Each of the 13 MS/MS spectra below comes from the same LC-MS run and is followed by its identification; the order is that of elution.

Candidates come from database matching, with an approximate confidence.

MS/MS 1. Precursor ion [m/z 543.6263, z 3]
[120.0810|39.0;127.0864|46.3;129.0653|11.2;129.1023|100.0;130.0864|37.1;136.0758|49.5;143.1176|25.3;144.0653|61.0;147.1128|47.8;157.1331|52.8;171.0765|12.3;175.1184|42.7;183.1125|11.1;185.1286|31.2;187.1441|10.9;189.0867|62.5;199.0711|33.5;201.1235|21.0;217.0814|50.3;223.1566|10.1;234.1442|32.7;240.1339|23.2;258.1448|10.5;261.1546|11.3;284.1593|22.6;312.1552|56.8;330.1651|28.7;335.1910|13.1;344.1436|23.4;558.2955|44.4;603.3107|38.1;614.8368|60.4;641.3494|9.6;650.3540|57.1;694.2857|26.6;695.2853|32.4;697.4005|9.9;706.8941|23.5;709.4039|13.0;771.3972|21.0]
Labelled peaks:
| m/z | ion |
|---|---|
| 129.1023 | y1-H2O |
| 130.0864 | y1-NH3 |
| 147.1128 | y1 |
| 157.1331 | int. LA-CO |
| 185.1286 | int. LA |
| 189.0867 | a2 |
| 199.0711 | b2-H2O |
| 217.0814 | b2 |
| 234.1442 | y2 |
| 312.1552 | b3-H2O |
| 330.1651 | b3 |
| 335.1910 | y3 |
| 558.2955 | y11++ |
| 603.3107 | y6 |
| 614.8368 | y12++ |
| 641.3494 | y13-H2O++ |
| 650.3540 | y13++ |
| 706.8941 | y14++ |
| 771.3972 | y8 |
Rank 1: DTLAITSRPAPGNTSK
Certainty: almost certain, 99%
Intensity explained: 61%
Cleavages seen: 9 of 15
Order not shown by the fragments: D1-T2, T6-R8, P9-A10, P11-N13

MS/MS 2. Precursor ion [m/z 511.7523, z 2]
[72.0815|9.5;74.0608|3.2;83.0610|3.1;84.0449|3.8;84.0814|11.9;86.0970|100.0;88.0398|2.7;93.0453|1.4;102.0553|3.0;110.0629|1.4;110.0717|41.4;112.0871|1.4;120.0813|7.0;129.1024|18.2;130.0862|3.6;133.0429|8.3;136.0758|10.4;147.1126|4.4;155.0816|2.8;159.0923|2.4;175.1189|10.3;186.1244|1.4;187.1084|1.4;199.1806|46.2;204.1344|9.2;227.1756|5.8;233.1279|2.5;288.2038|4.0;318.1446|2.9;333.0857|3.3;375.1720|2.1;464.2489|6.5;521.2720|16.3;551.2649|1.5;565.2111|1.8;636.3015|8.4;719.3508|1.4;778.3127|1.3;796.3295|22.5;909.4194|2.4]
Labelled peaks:
| m/z | ion |
|---|---|
| 84.0814 | Imm-K-NH3 |
| 86.0970 | Imm-L/I |
| 88.0398 | Imm-D |
| 129.1024 | y1-H2O |
| 130.0862 | y1-NH3 |
| 133.0429 | Imm-C(cam) |
| 136.0758 | Imm-Y |
| 147.1126 | y1 |
| 155.0816 | int. GP |
| 186.1244 | y2-H2O |
| 187.1084 | y2-NH3 |
| 199.1806 | a2 |
| 204.1344 | y2 |
| 227.1756 | b2 |
| 318.1446 | int. GPY |
| 333.0857 | int. C(+57.02)DG |
| 464.2489 | y4 |
| 521.2720 | y5 |
| 636.3015 | y6 |
| 778.3127 | y7-H2O |
| 796.3295 | y7 |
| 909.4194 | y8 |
Rank 1: LIC(+57.02)DGPYGK
Certainty: almost certain, 99%
Intensity explained: 74%
Cleavages seen: 7 of 8
Order not shown by the fragments: P6-Y7

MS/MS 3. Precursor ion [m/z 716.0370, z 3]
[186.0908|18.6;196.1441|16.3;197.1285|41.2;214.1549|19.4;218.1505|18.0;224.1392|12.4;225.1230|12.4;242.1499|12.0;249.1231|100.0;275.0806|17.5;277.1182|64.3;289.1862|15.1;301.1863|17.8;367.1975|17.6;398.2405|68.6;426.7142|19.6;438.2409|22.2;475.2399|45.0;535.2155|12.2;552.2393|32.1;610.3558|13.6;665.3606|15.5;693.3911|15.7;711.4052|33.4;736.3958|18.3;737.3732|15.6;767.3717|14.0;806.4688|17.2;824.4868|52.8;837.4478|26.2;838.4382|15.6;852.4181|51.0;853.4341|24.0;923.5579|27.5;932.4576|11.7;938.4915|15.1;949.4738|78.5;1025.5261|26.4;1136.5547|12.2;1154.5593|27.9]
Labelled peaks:
| m/z | ion |
|---|---|
| 275.0806 | int. C(+57.02)N |
| 301.1863 | y3 |
| 398.2405 | y4 |
| 426.7142 | y8++ |
| 475.2399 | y9++ |
| 552.2393 | int. PPENN |
| 610.3558 | b6 |
| 693.3911 | b7-H2O |
| 711.4052 | b7 |
| 806.4688 | b8-H2O |
| 824.4868 | b8 |
| 852.4181 | y8 |
| 923.5579 | b9 |
| 949.4738 | y9 |
Rank 1: KPAEALTLVC(+57.02)NPPENNPPGK
Certainty: highly likely, 90%
Intensity explained: 45%
Cleavages seen: 8 of 19
Order not shown by the fragments: K1-L6, C10-N11, P13-N16, P18-K20

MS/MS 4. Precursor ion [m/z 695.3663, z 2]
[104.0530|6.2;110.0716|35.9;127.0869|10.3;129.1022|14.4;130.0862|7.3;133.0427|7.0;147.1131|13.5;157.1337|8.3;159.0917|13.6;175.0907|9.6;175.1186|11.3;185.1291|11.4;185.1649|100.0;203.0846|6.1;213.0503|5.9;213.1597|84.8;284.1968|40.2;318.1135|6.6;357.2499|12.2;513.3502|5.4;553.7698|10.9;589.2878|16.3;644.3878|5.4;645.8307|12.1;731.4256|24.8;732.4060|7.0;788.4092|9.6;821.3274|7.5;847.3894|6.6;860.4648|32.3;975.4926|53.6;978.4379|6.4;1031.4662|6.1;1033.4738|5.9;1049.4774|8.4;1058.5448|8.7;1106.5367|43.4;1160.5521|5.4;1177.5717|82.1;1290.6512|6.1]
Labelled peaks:
| m/z | ion |
|---|---|
| 104.0530 | Imm-M |
| 129.1022 | y1-H2O |
| 130.0862 | y1-NH3 |
| 147.1131 | y1 |
| 157.1337 | int. LA-CO |
| 175.0907 | int. AM-CO |
| 185.1291 | int. LA |
| 185.1649 | a2 |
| 203.0846 | int. AM |
| 213.1597 | b2 |
| 284.1968 | b3 |
| 318.1135 | int. AMD |
| 357.2499 | y3 |
| 513.3502 | y4 |
| 553.7698 | y9++ |
| 589.2878 | y10++ |
| 644.3878 | y5 |
| 645.8307 | y11++ |
| 731.4256 | y6 |
| 860.4648 | y7 |
| 975.4926 | y8 |
| 1033.4738 | b9 |
| 1106.5367 | y9 |
| 1160.5521 | y10-NH3 |
| 1177.5717 | y10 |
| 1290.6512 | y11 |
Rank 1: VLAMDESMRPIK
Certainty: almost certain, 99%
Intensity explained: 81%
Cleavages seen: 10 of 11
Order not shown by the fragments: P10-I11

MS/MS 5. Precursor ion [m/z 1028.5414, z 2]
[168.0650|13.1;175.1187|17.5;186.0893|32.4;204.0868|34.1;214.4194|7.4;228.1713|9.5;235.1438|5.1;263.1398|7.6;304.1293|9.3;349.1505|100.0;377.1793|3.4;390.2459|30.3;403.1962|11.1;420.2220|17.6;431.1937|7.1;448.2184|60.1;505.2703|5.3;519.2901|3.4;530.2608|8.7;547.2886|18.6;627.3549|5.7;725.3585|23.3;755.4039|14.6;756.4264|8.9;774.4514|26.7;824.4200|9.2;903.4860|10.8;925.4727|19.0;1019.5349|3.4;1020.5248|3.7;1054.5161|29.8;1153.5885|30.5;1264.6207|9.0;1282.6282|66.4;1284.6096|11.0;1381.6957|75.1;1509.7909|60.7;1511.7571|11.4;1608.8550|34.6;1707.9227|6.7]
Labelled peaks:
| m/z | ion |
|---|---|
| 175.1187 | y1 |
| 186.0893 | b2 |
| 228.1713 | int. VK |
| 235.1438 | int. YV-CO |
| 263.1398 | int. YV |
| 349.1505 | b3 |
| 377.1793 | int. NYV |
| 390.2459 | y3 |
| 420.2220 | a4 |
| 431.1937 | b4-NH3 |
| 448.2184 | b4 |
| 505.2703 | y4 |
| 519.2901 | a5 |
| 530.2608 | b5-NH3 |
| 547.2886 | b5 |
| 725.3585 | y6 |
| 755.4039 | y13++ |
| 774.4514 | b7 |
| 824.4200 | y7 |
| 903.4860 | b8 |
| 925.4727 | y8 |
| 1019.5349 | parent-H2O++ |
| 1054.5161 | y9 |
| 1153.5885 | y10 |
| 1264.6207 | y11-H2O |
| 1282.6282 | y11 |
| 1381.6957 | y12 |
| 1509.7909 | y13 |
| 1608.8550 | y14 |
| 1707.9227 | y15 |
Rank 1: ANYVVKVEVETVGYDSKR
Certainty: almost certain, 99%
Intensity explained: 87%
Cleavages seen: 14 of 17
Order not shown by the fragments: A1-N2, G13-Y14, S16-K17

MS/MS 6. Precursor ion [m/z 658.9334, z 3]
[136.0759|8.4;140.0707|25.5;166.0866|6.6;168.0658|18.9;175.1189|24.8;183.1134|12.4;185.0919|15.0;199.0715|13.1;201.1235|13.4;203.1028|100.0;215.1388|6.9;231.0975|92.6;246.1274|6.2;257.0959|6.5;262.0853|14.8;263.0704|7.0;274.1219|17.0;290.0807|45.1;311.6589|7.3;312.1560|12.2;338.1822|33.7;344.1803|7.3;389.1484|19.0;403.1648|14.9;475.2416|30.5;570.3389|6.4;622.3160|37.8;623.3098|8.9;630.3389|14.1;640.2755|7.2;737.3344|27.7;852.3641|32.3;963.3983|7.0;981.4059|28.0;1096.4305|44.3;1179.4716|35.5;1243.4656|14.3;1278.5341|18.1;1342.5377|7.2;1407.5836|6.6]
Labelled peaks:
| m/z | ion |
|---|---|
| 136.0759 | Imm-Y |
| 175.1189 | y1 |
| 203.1028 | a2 |
| 231.0975 | b2 |
| 246.1274 | int. LC(+57.02)-CO |
| 262.0853 | int. C(+57.02)E-CO |
| 263.0704 | int. M(+15.99)D |
| 274.1219 | int. LC(+57.02) |
| 290.0807 | int. C(+57.02)E |
| 311.6589 | y4++ |
| 338.1822 | y2 |
| 344.1803 | b3 |
| 389.1484 | int. C(+57.02)EV |
| 403.1648 | int. ELC(+57.02) |
| 475.2416 | y3 |
| 622.3160 | y4 |
| 737.3344 | y5 |
| 852.3641 | y6 |
| 963.3983 | y7-H2O |
| 981.4059 | y7 |
| 1096.4305 | y8 |
| 1179.4716 | y9-CH4SO |
| 1243.4656 | y9 |
| 1278.5341 | y10-CH4SO |
| 1342.5377 | y10 |
| 1407.5836 | y11-CH4SO |
Rank 1: TELC(+57.02)EVM(+15.99)DEDDFHYR
Certainty: almost certain, 99%
Intensity explained: 80%
Cleavages seen: 12 of 14
Order not shown by the fragments: T1-E2, C4-E5

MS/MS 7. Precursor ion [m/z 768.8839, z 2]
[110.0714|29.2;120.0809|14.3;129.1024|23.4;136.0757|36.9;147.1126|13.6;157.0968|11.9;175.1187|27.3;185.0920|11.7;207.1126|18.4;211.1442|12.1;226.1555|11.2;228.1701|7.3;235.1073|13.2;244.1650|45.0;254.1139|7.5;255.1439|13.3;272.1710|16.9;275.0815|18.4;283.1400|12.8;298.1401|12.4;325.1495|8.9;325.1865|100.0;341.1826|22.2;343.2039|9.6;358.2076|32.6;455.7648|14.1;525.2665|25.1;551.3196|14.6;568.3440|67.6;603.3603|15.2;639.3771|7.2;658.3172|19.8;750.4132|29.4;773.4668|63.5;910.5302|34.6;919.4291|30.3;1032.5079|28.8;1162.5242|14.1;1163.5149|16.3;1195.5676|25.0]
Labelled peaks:
| m/z | ion |
|---|---|
| 110.0714 | Imm-H |
| 120.0809 | Imm-F |
| 136.0757 | Imm-Y |
| 175.1187 | y1 |
| 207.1126 | a2 |
| 235.1073 | b2 |
| 255.1439 | y2-NH3 |
| 272.1710 | y2 |
| 455.7648 | y8++ |
| 603.3603 | y5 |
| 773.4668 | y7 |
| 910.5302 | y8 |
Rank 1: AYDNYHGLFIAPR
Certainty: almost certain, 99%
Intensity explained: 32%
Cleavages seen: 6 of 12
Order not shown by the fragments: A1-Y2, D3-Y5, G7-L8, F9-A11

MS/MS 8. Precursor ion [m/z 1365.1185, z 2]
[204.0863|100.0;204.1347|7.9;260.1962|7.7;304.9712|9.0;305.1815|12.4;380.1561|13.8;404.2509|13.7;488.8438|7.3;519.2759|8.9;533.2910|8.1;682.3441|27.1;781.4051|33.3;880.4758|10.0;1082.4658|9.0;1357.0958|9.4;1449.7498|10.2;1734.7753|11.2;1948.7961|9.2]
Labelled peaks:
| m/z | ion |
|---|---|
| 204.1347 | y2 |
| 305.1815 | y3 |
| 404.2509 | y4 |
| 519.2759 | y5 |
| 682.3441 | y6 |
| 781.4051 | y7 |
| 880.4758 | y8 |
| 1082.4658 | b9 |
| 1734.7753 | y15 |
| 1948.7961 | b16 |
Rank 1: KFFNEAEESKDDDMYVVYDVTGK
Certainty: highly likely, 90%
Intensity explained: 46%
Cleavages seen: 9 of 22
Order not shown by the fragments: K1-E8, K10-Y15, G22-K23

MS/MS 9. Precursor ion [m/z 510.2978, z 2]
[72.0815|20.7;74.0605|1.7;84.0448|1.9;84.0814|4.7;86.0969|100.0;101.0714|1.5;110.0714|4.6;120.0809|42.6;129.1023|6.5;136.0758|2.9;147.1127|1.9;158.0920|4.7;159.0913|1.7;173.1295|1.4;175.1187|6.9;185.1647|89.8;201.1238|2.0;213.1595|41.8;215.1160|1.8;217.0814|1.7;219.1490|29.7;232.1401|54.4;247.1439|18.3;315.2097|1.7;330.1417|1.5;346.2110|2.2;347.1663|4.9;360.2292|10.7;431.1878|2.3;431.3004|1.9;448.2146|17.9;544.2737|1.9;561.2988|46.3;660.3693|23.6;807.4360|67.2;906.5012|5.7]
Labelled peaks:
| m/z | ion |
|---|---|
| 72.0815 | Imm-V |
| 74.0605 | Imm-T |
| 86.0969 | Imm-L/I |
| 120.0809 | Imm-F |
| 158.0920 | y1-NH3 |
| 175.1187 | y1 |
| 185.1647 | a2 |
| 213.1595 | b2 |
| 215.1160 | y2-NH3 |
| 217.0814 | int. TD |
| 219.1490 | int. VF-CO |
| 232.1401 | y2 |
| 247.1439 | int. VF |
| 330.1417 | y3-NH3 |
| 346.2110 | int. VFV |
| 347.1663 | y3 |
| 360.2292 | b3 |
| 431.1878 | y4-NH3 |
| 448.2146 | y4 |
| 544.2737 | y5-NH3 |
| 561.2988 | y5 |
| 660.3693 | y6 |
| 807.4360 | y7 |
| 906.5012 | y8 |
Rank 1: IVFVLTDGR
Certainty: almost certain, 99%
Intensity explained: 95%
Cleavages seen: 8 of 8
Order not shown by the fragments: none

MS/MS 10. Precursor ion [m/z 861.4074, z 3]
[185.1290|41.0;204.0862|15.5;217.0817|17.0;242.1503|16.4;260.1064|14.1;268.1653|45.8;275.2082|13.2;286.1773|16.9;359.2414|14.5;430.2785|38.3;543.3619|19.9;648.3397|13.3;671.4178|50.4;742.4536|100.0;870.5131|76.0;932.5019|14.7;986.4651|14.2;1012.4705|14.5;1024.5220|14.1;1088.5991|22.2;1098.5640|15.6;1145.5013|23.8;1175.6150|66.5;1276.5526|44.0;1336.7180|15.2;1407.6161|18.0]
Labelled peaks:
| m/z | ion |
|---|---|
| 185.1290 | int. LA |
| 217.0817 | b2 |
| 242.1503 | int. QL |
| 260.1064 | int. MQ |
| 359.2414 | y3 |
| 430.2785 | y4 |
| 543.3619 | y5 |
| 671.4178 | y6 |
| 742.4536 | y7 |
| 870.5131 | y8 |
| 1012.4705 | y18++ |
| 1088.5991 | y10 |
| 1145.5013 | b10 |
| 1175.6150 | y11 |
| 1276.5526 | b11 |
Rank 1: SETQLAERDDMMSSMQAQLALAR
Certainty: almost certain, 99%
Intensity explained: 74%
Cleavages seen: 12 of 22
Order not shown by the fragments: S1-E2, T3-L5, A6-D10, S14-M15, L21-R23

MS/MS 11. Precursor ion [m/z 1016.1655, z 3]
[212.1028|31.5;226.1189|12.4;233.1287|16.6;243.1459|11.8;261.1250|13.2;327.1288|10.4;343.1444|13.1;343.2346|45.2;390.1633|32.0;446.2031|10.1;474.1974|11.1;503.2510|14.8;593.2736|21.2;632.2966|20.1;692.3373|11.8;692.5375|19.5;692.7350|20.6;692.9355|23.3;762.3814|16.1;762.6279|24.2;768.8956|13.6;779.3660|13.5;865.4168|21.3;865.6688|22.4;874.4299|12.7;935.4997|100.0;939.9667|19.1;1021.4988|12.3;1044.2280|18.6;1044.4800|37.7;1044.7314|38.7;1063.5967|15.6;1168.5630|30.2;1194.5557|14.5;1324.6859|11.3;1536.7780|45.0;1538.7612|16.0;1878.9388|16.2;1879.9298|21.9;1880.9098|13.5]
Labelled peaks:
| m/z | ion |
|---|---|
| 212.1028 | int. NP |
| 226.1189 | b2-NH3 |
| 233.1287 | int. PY-CO |
| 243.1459 | b2 |
| 261.1250 | int. PY |
| 327.1288 | int. PDN |
| 343.1444 | int. PNM |
| 343.2346 | y3 |
| 390.1633 | int. PYE |
| 474.1974 | int. PDNF |
| 503.2510 | int. PYEI |
| 593.2736 | int. PGFGAY |
| 632.2966 | b5 |
| 768.8956 | y14++ |
| 779.3660 | int. PYEIEF |
| 874.4299 | b7 |
| 935.4997 | y9 |
| 939.9667 | y17++ |
| 1021.4988 | b8 |
| 1063.5967 | y10 |
| 1168.5630 | b9 |
| 1324.6859 | y12 |
| 1536.7780 | y14 |
| 1878.9388 | y17 |
| 1879.9298 | y17 isotope |
Rank 1: KNPYEIEFFPNMPDNFKPGFGAYPVK
Certainty: highly likely, 90%
Intensity explained: 65%
Cleavages seen: 10 of 25
Order not shown by the fragments: K1-N2, P3-E5, I6-E7, P10-M12, P13-D14, N15-F16, P18-Y23, P24-K26

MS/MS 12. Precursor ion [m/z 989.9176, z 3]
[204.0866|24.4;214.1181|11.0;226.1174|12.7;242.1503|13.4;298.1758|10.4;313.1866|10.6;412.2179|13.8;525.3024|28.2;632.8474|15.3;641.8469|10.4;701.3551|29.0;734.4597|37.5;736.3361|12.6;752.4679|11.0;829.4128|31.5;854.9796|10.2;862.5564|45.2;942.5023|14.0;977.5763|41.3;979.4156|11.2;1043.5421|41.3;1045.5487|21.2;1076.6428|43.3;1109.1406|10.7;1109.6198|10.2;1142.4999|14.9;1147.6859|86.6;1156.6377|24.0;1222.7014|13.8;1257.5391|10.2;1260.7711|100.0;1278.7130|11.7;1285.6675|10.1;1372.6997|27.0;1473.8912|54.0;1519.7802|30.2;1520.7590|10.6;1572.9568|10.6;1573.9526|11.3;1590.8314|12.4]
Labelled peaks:
| m/z | ion |
|---|---|
| 214.1181 | int. VN |
| 298.1758 | b3 |
| 313.1866 | int. VNV |
| 412.2179 | b4 |
| 525.3024 | b5 |
| 632.8474 | b13-H2O++ |
| 641.8469 | b13++ |
| 734.4597 | y6 |
| 752.4679 | b7 |
| 862.5564 | y7 |
| 977.5763 | y8 |
| 1076.6428 | y9 |
| 1109.1406 | b22-NH3++ |
| 1147.6859 | y10 |
| 1260.7711 | y11 |
| 1473.8912 | y13 |
| 1572.9568 | y14 |
| 1573.9526 | y14 isotope |
Rank 1: TPVNLKVTADVGSLVNVLAVDKSVLLFR
Certainty: highly likely, 90%
Intensity explained: 58%
Cleavages seen: 13 of 27
Order not shown by the fragments: T1-V3, K6-V7, T8-S13, N16-V17, S23-R28

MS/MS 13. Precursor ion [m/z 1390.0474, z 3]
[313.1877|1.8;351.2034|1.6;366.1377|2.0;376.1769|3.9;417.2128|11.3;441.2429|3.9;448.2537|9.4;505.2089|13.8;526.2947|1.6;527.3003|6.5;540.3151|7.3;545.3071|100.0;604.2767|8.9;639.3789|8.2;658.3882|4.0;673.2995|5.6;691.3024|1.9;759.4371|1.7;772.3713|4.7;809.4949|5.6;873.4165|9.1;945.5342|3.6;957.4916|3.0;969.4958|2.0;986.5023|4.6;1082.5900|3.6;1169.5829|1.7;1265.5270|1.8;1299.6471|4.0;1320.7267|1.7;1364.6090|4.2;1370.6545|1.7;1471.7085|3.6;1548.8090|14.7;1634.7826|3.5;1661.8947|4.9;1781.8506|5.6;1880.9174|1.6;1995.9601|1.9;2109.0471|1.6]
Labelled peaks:
| m/z | ion |
|---|---|
| 313.1877 | b3 |
| 351.2034 | y3 |
| 441.2429 | b4 |
| 448.2537 | y4 |
| 505.2089 | int. PMFE |
| 540.3151 | b5 |
| 545.3071 | y5 |
| 604.2767 | int. PMFEV |
| 639.3789 | b6 |
| 658.3882 | y6 |
| 759.4371 | y7 |
| 809.4949 | b8 |
| 945.5342 | y9 |
| 1082.5900 | b11 |
| 1320.7267 | y12 |
| 1548.8090 | y14 |
| 1661.8947 | y15 |
Rank 1: IQAQVVGLDSASESQNFEVLEYVLPMFEVSVTIPPFGK
Certainty: highly likely, 90%
Intensity explained: 69%
Cleavages seen: 15 of 37
Order not shown by the fragments: I1-A3, G7-L8, D9-A11, S12-V23, P25-M26, F27-V29, S30-V31, F36-K38

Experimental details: Material from Dreissena polymorpha was analysed. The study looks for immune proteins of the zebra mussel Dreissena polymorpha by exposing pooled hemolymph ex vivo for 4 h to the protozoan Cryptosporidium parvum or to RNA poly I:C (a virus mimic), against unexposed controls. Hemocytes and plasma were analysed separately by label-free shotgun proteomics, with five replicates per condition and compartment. Hemolymph centrifuged into hemocytes (Tri-reagent extraction) and plasma (acetone precipitation); short SDS-PAGE migration, single band, trypsin digestion; nanoLC C18 90 min gradient, Q Exactive HF data-dependent Top20, spectral counting. Digestion: trypsin. Instrument = Q Exactive HF.